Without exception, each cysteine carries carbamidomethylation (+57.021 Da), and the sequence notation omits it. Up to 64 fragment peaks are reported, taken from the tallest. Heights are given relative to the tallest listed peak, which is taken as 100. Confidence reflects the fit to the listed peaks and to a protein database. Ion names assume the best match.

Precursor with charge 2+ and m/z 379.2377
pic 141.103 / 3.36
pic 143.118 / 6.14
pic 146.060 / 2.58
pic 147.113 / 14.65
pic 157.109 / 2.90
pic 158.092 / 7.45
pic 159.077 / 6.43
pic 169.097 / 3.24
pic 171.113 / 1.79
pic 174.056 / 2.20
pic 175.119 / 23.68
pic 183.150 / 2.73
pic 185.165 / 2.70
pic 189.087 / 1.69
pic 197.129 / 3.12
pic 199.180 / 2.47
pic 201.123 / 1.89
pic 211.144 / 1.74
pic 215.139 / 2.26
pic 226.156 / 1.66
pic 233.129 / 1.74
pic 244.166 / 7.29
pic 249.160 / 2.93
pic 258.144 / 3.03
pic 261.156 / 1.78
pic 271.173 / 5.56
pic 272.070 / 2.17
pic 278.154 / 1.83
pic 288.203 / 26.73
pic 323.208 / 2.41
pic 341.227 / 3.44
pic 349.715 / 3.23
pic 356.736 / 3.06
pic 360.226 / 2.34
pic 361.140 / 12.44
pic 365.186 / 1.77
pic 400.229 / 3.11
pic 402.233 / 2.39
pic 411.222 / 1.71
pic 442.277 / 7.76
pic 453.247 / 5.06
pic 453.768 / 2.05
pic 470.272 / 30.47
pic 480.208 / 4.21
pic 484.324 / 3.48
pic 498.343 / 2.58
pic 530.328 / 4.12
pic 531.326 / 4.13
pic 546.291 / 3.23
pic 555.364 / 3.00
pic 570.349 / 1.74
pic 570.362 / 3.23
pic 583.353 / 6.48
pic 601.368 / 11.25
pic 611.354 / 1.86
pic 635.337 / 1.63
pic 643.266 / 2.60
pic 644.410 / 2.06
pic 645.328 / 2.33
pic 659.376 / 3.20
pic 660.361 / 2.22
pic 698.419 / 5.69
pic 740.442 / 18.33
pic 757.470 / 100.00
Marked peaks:
y1 +K: 147.113
y2 +P: 244.166
y4 +GT: 402.233
y5 +K: 530.328
y6 +A: 601.368
b6: 611.354
y2-H2O: 226.156
y6-H2O: 583.353
precursor: 757.470
Matches:
#1 RAKGTPK (0.85)
Molecular formula: C32H60N12O9; Mass error: +0.3 ppm; Share of listed intensity explained: 36%; Bond coverage: 5 of 6; Protein: Solute carrier organic anion transporter family member 6A1 (SLCO6A1, Q86UG4); Taxon: Homo sapiens; Neutral mass: 756.461 Da; Residues the ladder does not order: G4-T5

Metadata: organism=Homo sapiens. Sample conditions: material: laser-microdissected glomeruli (FFPE kidney biopsy); clinical group: C3 glomerulonephritis. The protease used was trypsin.